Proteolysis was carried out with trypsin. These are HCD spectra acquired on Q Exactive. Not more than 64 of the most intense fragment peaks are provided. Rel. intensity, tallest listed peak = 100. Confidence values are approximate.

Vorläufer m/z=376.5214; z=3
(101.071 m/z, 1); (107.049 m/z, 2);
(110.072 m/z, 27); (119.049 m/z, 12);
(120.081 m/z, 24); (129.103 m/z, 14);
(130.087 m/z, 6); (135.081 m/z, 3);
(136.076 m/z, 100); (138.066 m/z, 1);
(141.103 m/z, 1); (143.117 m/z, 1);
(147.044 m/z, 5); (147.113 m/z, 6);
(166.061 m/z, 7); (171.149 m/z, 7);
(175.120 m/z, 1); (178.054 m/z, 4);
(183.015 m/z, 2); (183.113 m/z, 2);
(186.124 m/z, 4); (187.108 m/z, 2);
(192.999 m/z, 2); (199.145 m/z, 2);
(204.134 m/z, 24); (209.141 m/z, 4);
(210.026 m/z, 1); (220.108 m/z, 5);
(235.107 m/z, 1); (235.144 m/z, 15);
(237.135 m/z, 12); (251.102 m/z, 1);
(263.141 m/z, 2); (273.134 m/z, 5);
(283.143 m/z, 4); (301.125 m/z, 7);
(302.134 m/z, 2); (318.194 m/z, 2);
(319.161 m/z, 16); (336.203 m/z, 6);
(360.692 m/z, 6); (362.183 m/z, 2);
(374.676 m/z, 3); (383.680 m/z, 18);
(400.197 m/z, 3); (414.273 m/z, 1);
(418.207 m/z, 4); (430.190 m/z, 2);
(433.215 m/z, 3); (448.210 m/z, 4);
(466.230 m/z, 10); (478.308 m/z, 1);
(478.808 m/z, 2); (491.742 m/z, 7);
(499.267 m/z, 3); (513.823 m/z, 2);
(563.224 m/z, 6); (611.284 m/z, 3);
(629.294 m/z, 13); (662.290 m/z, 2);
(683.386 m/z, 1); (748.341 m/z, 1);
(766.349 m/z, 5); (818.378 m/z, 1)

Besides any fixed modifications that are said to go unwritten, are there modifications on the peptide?
Yes, as follows: deamidation on N7.

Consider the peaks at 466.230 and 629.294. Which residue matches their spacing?
Gap 163.064: tyrosine (Y), residue mass 163.063.

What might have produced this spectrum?
YVVHYFN[+0.9840]GK
Confidence in the match: 0.99

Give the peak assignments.
- 147.113: y1
- 204.134: y2
- 319.161: y3
- 466.230: y4
- 629.294: y5
- 766.349: y6
- 383.680: y6^2
- 433.215: y7^2
- 263.141: b2
- 499.267: b4
- 129.103: y1-H2O
- 130.087: y1-NH3
- 186.124: y2-H2O
- 187.108: y2-NH3
- 302.134: y3-NH3
- 235.144: a2
- 171.149: internal-VV-CO
- 199.145: internal-VV
- 209.141: internal-VH-CO
- 237.135: internal-VH
- 336.203: internal-VVH
- 400.197: internal-VHY
- 563.224: internal-HYFN[+0.9840]
- 110.072: H immonium
- 120.081: F immonium
- 136.076: Y immonium

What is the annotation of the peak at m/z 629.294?
The peak at m/z 629.294 is the ion y5, which here means the last 5 residues (YFNGK), charge 1+.

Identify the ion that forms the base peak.
The ion Y immonium gives the peak at m/z 136.076; it corresponds to the immonium ion of tyrosine.

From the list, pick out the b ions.
b2 and b4.